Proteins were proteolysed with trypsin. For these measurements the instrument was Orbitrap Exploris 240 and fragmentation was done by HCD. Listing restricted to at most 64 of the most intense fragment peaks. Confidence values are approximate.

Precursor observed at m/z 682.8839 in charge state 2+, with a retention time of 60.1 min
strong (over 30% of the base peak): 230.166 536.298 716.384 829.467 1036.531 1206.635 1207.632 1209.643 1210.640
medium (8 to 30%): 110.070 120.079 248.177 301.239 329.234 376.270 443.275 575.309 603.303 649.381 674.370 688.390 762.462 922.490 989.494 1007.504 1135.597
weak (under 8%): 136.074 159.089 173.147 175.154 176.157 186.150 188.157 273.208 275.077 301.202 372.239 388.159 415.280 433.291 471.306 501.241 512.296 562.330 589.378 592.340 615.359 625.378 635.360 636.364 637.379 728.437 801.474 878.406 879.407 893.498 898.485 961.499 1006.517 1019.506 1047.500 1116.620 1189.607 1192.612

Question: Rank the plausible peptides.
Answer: [+229.1629]-VNC[+57.0215]LLC[+57.0215]K[+229.1629]
Chance of being right: 99%

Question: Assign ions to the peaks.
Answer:
whole tag	230.166
int. NC[+57.0215]	275.077
a1+	301.239
b1+	329.234
y1+	376.270
int. NC[+57.0215]L	388.159
a2+	415.280
b2+	443.275
int. NC[+57.0215]LL	501.241
y2+	536.298
a3+	575.309
b3+	603.303
y3+	649.381
precursor-NH3++	674.370
a4+	688.390
b4+	716.384
y4+	762.462
a5+	801.474
b5+	829.467
y5+	922.490
a6+	961.499
b6+	989.494
y6-NH3+	1019.506
y6+	1036.531

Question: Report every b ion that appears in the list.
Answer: b1, b2, b3, b4, b5 and b6.

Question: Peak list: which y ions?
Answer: y1, y2, y3, y4, y5 and y6.

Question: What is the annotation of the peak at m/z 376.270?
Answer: The ion at m/z 376.270 is y1+, corresponding to the last residue (K), charge 1+.

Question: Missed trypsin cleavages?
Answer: No site was missed.